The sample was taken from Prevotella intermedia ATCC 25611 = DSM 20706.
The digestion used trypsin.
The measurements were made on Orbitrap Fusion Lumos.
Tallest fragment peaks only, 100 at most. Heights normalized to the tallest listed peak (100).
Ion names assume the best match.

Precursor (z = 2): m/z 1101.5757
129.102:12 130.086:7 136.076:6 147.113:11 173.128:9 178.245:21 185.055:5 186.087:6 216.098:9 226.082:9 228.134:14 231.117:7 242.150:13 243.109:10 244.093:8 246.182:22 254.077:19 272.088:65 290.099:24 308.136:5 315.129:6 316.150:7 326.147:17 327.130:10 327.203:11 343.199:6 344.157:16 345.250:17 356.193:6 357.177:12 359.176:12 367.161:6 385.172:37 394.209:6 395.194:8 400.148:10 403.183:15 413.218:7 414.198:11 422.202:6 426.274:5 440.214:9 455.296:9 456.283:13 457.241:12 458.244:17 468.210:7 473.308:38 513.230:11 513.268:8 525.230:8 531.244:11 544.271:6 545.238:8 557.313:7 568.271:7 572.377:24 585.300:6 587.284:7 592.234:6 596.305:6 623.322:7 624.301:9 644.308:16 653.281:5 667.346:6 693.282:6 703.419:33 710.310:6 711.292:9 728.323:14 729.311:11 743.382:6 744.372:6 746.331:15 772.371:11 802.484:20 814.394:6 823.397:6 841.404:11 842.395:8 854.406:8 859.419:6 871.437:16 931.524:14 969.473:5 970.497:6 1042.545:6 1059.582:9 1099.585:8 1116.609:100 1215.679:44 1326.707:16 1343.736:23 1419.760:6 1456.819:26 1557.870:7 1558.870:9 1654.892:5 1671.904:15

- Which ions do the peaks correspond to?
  {"y1-H2O+": 129.102, "y1-NH3+": 130.086, "y1+": 147.113, "b2-H2O+": 185.055, "int. GQ": 186.087, "int. NT": 216.098, "int. QV": 228.134, "int. VM": 231.117, "int. IQ": 242.150, "int. QN": 243.109, "y2+": 246.182, "b3-H2O+": 272.088, "b3+": 290.099, "int. GQE": 315.129, "int. QNT-H2O": 326.147, "int. VQV": 327.203, "int. TLQ": 343.199, "int. QNT": 344.157, "y3+": 345.250, "int. IQN": 356.193, "int. QEV": 357.177, "int. MVQ": 359.176, "b4-H2O+": 385.172, "b4+": 403.183, "int. VGQE": 414.198, "int. VQVV": 426.274, "y4-H2O+": 455.296, "y4-NH3+": 456.283, "int. IQNT": 457.241, "int. VMVQ": 458.244, "y4+": 473.308, "b5-H2O+": 513.230, "b5+": 531.244, "y5+": 572.377, "y6+": 703.419, "b7-H2O+": 728.323, "b7-NH3+": 729.311, "b7+": 746.331, "y7+": 802.484, "b8-H2O+": 841.404, "b8-NH3+": 842.395, "b8+": 859.419, "y8+": 931.524, "b9-H2O+": 969.473, "y9+": 1059.582, "y10-NH3+": 1099.585, "y10+": 1116.609, "y11+": 1215.679, "y12-NH3+": 1326.707, "y12+": 1343.736, "y13+": 1456.819, "y14+": 1557.870, "y14+ isotope": 1558.870, "y15-NH3+": 1654.892, "y15+": 1671.904}

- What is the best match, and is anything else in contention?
  DSSIQNTLQVGQEVMVQVVK (0.99)

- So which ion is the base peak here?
  The peak at m/z 1116.609 comes from y10+, that is, the last 10 residues (GQEVMVQVVK), charge 1+.

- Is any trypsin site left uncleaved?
  No missed sites.

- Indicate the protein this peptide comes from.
  Ribonuclease E/G (CTM59_01090, A0A2M8TLG5), residues 109 to 128 (other genes whose proteins hold it: 7).